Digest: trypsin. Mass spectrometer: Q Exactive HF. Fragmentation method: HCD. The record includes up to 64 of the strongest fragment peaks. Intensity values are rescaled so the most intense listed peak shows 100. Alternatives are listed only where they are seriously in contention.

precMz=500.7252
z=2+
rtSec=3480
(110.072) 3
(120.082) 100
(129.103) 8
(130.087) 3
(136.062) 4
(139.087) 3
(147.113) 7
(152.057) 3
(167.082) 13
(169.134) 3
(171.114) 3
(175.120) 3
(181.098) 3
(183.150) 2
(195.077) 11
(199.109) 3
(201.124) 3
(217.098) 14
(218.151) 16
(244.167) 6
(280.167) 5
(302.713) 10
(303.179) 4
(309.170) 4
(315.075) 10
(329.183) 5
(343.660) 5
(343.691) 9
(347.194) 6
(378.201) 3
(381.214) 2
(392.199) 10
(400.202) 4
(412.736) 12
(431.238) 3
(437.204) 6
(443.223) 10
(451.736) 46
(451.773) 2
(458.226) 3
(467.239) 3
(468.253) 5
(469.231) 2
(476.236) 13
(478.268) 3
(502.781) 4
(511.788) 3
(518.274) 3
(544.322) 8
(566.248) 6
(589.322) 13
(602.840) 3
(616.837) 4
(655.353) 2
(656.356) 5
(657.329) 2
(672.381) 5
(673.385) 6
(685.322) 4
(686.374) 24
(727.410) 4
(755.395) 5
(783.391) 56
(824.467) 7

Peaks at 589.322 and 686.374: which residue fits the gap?
Gap 97.052: proline (P), residue mass 97.053.

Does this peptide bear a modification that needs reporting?
Yes, report phosphorylation on S2.

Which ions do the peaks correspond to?
- y1+, 147.113
- y2+, 218.151
- y3+, 347.194
- y4+, 476.236
- y5+, 589.322
- y6+, 686.374
- y6++, 343.691
- b2+, 315.075
- y1-H2O+, 129.103
- y1-NH3+, 130.087
- y2-NH3+, 201.124
- y3-H2O+, 329.183
- y4-H2O+, 458.226
- y7-H3PO4+, 755.395
- y7-H3PO4++, 378.201
- b2-H3PO4+, 217.098
- b6-H3PO4+, 685.322
- p-H3PO4++, 451.736
- internal PIEE, 469.231
- immonium F, 120.082

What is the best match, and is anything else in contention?
FS[Phospho]PIEEAK
Match confidence: 99%

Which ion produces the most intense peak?
The peak at m/z 120.082 is assigned to immonium F, which represents the immonium ion of phenylalanine.

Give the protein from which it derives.
Protein bassoon (BSN, Q9UPA5), residues 3372 to 3379.